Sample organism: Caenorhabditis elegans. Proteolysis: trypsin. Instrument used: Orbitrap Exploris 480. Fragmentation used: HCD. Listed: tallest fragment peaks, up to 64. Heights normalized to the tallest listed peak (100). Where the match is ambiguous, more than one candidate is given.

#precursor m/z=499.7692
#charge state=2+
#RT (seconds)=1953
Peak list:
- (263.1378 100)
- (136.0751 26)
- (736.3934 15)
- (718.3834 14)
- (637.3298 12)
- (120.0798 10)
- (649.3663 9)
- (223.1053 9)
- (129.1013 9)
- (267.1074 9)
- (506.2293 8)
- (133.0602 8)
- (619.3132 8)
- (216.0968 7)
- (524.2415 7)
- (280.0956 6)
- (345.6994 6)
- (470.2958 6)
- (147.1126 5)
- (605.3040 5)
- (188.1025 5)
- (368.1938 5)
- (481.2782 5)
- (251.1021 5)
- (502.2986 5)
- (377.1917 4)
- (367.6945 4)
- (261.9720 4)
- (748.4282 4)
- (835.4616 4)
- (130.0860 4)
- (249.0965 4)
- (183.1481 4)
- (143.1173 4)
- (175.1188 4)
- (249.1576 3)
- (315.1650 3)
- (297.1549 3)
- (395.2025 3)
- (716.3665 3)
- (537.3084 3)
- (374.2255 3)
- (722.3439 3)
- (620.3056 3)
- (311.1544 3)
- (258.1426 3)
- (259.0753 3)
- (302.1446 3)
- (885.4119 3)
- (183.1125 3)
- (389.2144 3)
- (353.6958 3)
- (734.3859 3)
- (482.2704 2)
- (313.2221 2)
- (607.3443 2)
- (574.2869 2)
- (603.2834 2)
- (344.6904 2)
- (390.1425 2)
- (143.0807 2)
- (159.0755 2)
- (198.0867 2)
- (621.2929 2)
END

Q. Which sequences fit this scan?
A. YSVFLNQK
Confidence: 0.99

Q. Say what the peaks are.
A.
147.1126,y1
389.2144,y3
502.2986,y4
649.3663,y5
748.4282,y6
835.4616,y7
251.1021,b2
129.1013,y1-H2O
130.0860,y1-NH3
258.1426,y2-NH3
223.1053,a2
120.0798,imm F
136.0751,imm Y